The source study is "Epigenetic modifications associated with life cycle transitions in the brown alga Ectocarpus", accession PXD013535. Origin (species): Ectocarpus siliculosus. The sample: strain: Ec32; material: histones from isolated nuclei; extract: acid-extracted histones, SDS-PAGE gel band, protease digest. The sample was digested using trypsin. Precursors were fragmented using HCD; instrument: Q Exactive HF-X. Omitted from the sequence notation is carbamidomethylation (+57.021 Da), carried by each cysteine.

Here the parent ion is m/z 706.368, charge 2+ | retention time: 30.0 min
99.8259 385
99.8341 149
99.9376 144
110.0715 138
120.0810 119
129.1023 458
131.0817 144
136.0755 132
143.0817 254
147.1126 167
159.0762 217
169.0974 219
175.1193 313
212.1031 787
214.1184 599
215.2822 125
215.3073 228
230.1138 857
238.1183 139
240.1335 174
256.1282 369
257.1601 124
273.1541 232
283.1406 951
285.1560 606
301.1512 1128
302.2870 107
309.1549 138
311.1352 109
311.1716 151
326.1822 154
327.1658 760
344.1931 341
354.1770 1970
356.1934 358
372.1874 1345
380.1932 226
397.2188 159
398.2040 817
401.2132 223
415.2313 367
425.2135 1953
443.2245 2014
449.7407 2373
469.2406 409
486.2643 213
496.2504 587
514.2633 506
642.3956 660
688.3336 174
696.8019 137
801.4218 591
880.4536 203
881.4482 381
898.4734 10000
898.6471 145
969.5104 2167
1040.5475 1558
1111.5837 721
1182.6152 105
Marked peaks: 898.4734 y10, 449.7407 y10++, 969.5104 y11, 443.2245 b6, 354.1770 b5-H2O, 425.2135 b6-H2O, 1040.5475 y12, 372.1874 b5, 301.1512 b4, 283.1406 b4-H2O, 230.1138 b3, 398.2040 int PASAA, 212.1031 b3-H2O, 327.1658 int PASA, 1111.5837 y13, 285.1560 int AAAA, 214.1184 int AAA, 801.4218 y9, 496.2504 b7-H2O, 514.2633 b7, 469.2406 int PASAAA, 881.4482 y10-NH3, 256.1282 int PAS, 415.2313 a6, 344.1931 a5, 175.1193 y1, 143.0817 int AA, 273.1541 a4, 401.2132 y9++, 169.0974 int AP, 159.0762 b2, 486.2643 a7, 240.1335 int AAP, 311.1716 int AAAP, 131.0817 a2, 238.1183 int PAS-H2O, 1182.6152 y14
Match: ASAAAAAPPASAAASAR [0.99]
Modifications: none
Bond coverage: 8 of 16
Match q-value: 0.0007
Protein's organism: Ectocarpus siliculosus
Order not shown by the fragments: A1-S2, P9-A16